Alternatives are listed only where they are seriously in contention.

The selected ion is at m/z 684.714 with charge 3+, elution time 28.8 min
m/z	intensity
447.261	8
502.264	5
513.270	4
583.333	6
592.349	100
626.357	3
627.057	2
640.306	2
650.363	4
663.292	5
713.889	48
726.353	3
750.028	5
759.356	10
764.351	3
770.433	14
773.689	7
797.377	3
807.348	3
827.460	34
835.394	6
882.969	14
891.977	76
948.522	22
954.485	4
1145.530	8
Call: [+57.0215]-VLENLGADPSNIRTQVIR
Confidence in the match: 0.40
Not ruled out: something unlisted (0.60)
Measured neutral mass: 2051.120 Da
Marked peaks:
y10++ 592.35
y16++ 891.98
y13++ 713.89
y15++ 827.46
y17++ 948.52
b16++ 882.97
y14++ 770.43
b4 513.27
b5 626.36

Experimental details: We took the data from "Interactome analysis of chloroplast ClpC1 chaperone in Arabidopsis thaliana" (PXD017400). The material is from Arabidopsis thaliana. Sample details: material: rosette leaf, StrepTactin affinity eluate. The proteins underwent trypsin digestion. Run on Q Exactive.